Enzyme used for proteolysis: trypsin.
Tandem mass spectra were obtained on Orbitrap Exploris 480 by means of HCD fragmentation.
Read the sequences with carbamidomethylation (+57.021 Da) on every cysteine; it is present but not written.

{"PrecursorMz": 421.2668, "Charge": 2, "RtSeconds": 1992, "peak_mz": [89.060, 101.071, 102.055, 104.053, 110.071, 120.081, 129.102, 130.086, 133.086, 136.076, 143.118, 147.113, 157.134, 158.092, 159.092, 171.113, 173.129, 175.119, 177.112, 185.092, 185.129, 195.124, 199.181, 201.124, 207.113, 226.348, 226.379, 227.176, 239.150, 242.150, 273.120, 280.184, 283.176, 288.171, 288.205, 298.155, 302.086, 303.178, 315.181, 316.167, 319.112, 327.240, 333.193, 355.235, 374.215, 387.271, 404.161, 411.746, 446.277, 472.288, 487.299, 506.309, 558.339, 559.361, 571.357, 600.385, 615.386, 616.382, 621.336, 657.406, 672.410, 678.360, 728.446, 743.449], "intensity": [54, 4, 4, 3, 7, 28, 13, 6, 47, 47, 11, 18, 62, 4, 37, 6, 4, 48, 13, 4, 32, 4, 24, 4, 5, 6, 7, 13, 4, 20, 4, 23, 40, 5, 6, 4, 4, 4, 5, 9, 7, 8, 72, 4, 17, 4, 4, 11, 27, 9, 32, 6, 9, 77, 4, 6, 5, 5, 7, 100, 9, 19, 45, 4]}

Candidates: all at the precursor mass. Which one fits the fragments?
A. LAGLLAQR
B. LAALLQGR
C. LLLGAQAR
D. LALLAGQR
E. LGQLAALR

LAGLLAQR, option A. Matched b and y ions per candidate: 10 for A, 4 for B, 4 for C, 5 for D and 4 for E.

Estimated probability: 0.99
Assigned peaks: 175.119 y1 | 303.178 y2 | 374.215 y3 | 487.299 y4 | 600.385 y5 | 657.406 y6 | 728.446 y7 | 185.129 b2 | 242.150 b3 | 355.235 b4 | 158.092 y1-NH3 | 157.134 a2 | 327.240 a4 | 101.071 imm(Q)